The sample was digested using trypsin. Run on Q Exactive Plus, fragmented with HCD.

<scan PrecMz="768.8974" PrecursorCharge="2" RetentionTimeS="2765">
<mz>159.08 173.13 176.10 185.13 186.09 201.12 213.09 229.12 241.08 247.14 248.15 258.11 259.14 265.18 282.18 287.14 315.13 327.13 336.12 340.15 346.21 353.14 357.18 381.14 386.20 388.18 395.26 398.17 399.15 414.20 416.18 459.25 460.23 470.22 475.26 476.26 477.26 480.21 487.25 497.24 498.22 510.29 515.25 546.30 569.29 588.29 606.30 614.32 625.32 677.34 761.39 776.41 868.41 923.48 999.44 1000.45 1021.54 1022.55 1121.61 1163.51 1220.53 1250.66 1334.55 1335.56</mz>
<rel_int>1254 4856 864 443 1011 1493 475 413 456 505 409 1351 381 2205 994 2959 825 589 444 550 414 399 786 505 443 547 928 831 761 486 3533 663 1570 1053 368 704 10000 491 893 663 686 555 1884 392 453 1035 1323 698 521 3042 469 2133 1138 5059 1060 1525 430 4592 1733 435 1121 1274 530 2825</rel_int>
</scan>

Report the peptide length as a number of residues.
14 amino acid residues.

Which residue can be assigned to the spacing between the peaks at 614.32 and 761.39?
Here the gap is 147.07, a match for phenylalanine (F) with its residue mass of 147.07.

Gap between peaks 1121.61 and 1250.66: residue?
The spacing of 129.05 matches glutamate (E), whose residue mass is 129.04.

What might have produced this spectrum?
TGQEVVFVAEPDNK(+4.03)
Chance of being right: 0.99

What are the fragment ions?
- 159.08: b2
- 186.09: internal-GQ
- 201.12: internal-EV-CO
- 213.09: internal-PD
- 229.12: internal-EV
- 247.14: internal-VF
- 248.15: y2-NH3
- 258.11: internal-QE
- 259.14: a3
- 265.18: y2
- 287.14: b3
- 315.13: internal-GQE
- 327.13: internal-PDN
- 346.21: internal-VVF
- 357.18: internal-QEV
- 388.18: a4
- 398.17: b4-H2O
- 399.15: b4-NH3
- 414.20: internal-GQEV
- 416.18: b4
- 459.25: y4-H2O
- 460.23: y4-NH3
- 475.26: internal-EVVF
- 477.26: y4
- 487.25: a5
- 497.24: b5-H2O
- 498.22: b5-NH3
- 515.25: b5
- 588.29: y5-H2O
- 606.30: y5
- 614.32: b6
- 677.34: y6
- 761.39: b7
- 776.41: y7
- 923.48: y8
- 1022.55: y9
- 1121.61: y10
- 1250.66: y11

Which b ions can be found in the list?
b2, b3, b4, b5, b6 and b7.

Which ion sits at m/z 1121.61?
m/z 1121.61 is assigned as y10, that is, the last 10 residues (VVFVAEPDNK), charge 1+.

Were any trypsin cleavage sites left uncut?
No missed sites.

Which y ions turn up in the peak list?
y2, y4, y5, y6, y7, y8, y9, y10 and y11.